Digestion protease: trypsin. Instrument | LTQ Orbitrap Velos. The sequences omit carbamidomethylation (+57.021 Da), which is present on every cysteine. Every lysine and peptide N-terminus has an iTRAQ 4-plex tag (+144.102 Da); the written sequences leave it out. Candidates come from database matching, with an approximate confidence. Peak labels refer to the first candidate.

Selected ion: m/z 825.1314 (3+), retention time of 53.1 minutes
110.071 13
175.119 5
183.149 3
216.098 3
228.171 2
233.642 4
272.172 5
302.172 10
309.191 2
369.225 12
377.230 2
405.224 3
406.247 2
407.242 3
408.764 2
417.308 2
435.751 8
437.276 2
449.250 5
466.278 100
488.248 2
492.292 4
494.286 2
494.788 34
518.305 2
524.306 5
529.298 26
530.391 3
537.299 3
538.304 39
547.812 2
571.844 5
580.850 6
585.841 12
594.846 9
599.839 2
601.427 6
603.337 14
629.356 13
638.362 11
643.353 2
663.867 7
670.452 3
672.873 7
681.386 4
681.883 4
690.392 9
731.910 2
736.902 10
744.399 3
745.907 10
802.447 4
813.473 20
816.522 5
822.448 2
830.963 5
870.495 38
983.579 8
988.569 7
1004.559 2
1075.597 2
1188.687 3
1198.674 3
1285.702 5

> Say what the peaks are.
- y1+, 175.119
- y2+, 272.172
- y3+, 369.225
- y4+, 466.278
- y4++, 233.642
- y5+, 603.337
- y5++, 302.172
- y7+, 813.473
- y7++, 407.242
- y8+, 870.495
- y8++, 435.751
- y9+, 983.579
- y9++, 492.292
- y11+, 1198.674
- y11++, 599.839
- y12+, 1285.702
- y12++, 643.353
- b1+, 417.308
- b2+, 530.391
- b3+, 601.427
- b5+, 816.522
- b5++, 408.764
- b6++, 437.276
- b7+, 988.569
- b7++, 494.788
- b8+, 1075.597
- b8++, 538.304
- b9+, 1188.687
- b9++, 594.846
- b10++, 638.362
- b11++, 681.883
- b12++, 745.907
- b13++, 802.447
- b14++, 830.963
- b17++, 1004.559
- y4-NH3+, 449.250
- y10-NH3++, 547.812
- b4-H2O+, 670.452
- b8-H2O++, 529.298
- b9-H2O++, 585.841
- b10-H2O++, 629.356
- b11-H2O++, 672.873
- b12-H2O++, 736.902
- b14-NH3++, 822.448
- internal SQ, 216.098
- internal GPIH, 405.224
- immonium H, 110.071

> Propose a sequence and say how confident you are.
1. KLASQGDSISSQLGPIHPPPR [99%]